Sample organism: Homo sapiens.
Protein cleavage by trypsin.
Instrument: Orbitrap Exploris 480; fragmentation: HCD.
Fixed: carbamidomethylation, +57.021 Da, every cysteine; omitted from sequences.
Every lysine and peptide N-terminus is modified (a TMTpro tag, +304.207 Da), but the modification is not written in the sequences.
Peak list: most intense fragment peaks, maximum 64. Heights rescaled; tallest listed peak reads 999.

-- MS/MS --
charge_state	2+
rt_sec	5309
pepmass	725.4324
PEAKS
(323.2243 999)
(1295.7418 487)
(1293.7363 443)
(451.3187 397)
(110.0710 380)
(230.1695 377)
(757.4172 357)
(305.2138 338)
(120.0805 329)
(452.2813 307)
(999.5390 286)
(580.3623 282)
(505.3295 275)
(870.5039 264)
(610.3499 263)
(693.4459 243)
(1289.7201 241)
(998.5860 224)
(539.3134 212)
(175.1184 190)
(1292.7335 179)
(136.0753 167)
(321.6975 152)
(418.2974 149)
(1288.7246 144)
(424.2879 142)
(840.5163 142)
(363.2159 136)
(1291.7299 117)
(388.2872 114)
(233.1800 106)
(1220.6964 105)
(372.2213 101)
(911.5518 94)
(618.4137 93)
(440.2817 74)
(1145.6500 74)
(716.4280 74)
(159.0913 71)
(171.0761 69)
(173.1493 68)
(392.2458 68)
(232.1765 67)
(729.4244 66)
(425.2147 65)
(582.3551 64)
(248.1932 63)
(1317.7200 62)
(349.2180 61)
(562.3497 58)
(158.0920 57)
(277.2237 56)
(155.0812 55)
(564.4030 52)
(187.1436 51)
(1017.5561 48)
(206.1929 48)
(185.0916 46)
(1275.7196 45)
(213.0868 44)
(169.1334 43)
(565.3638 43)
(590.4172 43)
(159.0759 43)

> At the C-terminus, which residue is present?
That is lysine (K).

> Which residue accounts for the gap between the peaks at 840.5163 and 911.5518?
That is a gap of 71.0355, so it matches alanine (A) (residue mass 71.0371).

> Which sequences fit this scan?
1) FSAFLEK (almost certain)

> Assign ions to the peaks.
y1 = 451.3187, y2 = 580.3623, y3 = 693.4459, y4 = 840.5163, y5 = 911.5518, y6 = 998.5860, b1 = 452.2813, b2 = 539.3134, b3 = 610.3499, b4 = 757.4172, b5 = 870.5039, b6 = 999.5390, y2-H2O = 562.3497, a1 = 424.2879, a3 = 582.3551, a4 = 729.4244, parent-H2O 2+ = 716.4280, Imm-F = 120.0805, tag ion = 305.2138

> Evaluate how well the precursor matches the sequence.
m/z (calc) = 725.4335; error = -1.5 ppm.